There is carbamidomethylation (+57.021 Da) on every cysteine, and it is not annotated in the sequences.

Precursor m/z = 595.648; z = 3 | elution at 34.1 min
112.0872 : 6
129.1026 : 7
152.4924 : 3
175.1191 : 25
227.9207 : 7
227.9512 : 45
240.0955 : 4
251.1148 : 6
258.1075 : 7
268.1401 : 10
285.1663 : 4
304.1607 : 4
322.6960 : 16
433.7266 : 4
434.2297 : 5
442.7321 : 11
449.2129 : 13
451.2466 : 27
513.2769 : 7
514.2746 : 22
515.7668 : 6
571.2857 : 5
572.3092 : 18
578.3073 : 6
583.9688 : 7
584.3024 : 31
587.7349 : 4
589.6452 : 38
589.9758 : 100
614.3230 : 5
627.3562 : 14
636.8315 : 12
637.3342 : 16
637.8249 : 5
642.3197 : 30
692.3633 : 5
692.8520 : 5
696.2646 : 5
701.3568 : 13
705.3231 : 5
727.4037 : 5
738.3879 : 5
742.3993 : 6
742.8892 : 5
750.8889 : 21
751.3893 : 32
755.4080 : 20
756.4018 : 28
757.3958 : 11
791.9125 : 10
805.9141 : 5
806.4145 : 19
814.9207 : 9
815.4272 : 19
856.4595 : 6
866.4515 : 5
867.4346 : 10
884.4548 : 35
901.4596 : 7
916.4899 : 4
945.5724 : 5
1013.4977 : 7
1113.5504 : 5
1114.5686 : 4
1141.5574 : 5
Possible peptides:
1. QRVEELEQELARER: 99%
Monoisotopic mass: 1783.9177 Da
Matched intensity: 69%
Cleavages seen: 9 of 13
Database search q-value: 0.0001
Organism: Mus musculus
Neutral mass: 1783.922 Da
Order not shown by the fragments: Q1-R2, Q8-E9, L10-R12
Ion assignments: 112.0872 (immonium R-NH3) | 175.1191 (y1) | 258.1075 (int(EQ)) | 268.1401 (b2-NH3) | 285.1663 (b2) | 304.1607 (y2) | 322.6960 (y5++) | 433.7266 (b7-H2O++) | 442.7321 (b7++) | 451.2466 (y7++) | 513.2769 (b4) | 514.2746 (y4-NH3) | 515.7668 (y8++) | 571.2857 (b9++) | 572.3092 (y9++) | 589.6452 (precursor-H2O+++) | 589.9758 (precursor-NH3+++) | 614.3230 (a5) | 627.3562 (y5-NH3) | 636.8315 (y10++) | 637.3342 (y10++ isotope) | 642.3197 (b5) | 692.8520 (y11-NH3++) | 701.3568 (y11++) | 738.3879 (b6-NH3) | 750.8889 (y12++) | 751.3893 (y12++ isotope) | 755.4080 (b6) | 756.4018 (y6-NH3) | 805.9141 (b13++) | 856.4595 (a7) | 866.4515 (b7-H2O) | 867.4346 (b7-NH3) | 884.4548 (b7) | 1013.4977 (y8-NH3) | 1113.5504 (a9) | 1141.5574 (b9)

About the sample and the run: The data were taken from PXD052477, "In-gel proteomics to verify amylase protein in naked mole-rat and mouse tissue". The study's record names Mus musculus and Heterocephalus glaber. Sample conditions: extract: in-gel tryptic digest. The proteins underwent trypsin digestion. Acquired on Orbitrap Exploris 480 with HCD.